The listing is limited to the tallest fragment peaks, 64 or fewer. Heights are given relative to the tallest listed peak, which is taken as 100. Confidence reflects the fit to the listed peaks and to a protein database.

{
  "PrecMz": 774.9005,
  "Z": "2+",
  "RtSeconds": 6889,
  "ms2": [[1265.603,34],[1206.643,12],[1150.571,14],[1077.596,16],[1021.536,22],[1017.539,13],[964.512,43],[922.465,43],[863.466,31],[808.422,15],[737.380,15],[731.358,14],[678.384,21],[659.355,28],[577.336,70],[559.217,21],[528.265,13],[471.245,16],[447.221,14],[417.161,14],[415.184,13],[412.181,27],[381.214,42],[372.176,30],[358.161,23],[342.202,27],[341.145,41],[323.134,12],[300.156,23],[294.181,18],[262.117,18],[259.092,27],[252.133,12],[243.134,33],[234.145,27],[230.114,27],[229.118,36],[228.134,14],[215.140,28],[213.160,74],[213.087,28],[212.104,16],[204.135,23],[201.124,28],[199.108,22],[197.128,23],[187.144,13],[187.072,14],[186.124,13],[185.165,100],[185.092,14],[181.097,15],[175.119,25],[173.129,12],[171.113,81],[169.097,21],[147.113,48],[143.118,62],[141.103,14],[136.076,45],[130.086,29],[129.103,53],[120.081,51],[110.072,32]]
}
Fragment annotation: 147.113 y1 +K, 294.181 y2 +F, 737.380 y6, 808.422 y7 +A, 922.465 y8 +N, 1021.536 y9 +V, 1150.571 y10 +E, 1265.603 y11 +D, 171.113 b2 +AV, 528.265 b5 +IDE, 129.103 y1-H2O, 130.086 y1-NH3, 381.214 b4-H2O, 143.118 a2, 358.161 IDE internal, 120.081 immonium F
Likeliest peptide: AVIDEVNANSELFK
Est. probability: 99%
Matched intensity: 31%
Protein's organism: Caenorhabditis elegans
Observed mass: 1547.786 Da
Order not fixed by the main ion series: A1-V2, N9-L12

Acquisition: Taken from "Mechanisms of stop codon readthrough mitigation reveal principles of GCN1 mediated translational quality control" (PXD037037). The study covers Caenorhabditis elegans and Homo sapiens. The protease here was trypsin. Mass spectrometer: Q Exactive HF. Fragmentation method: HCD.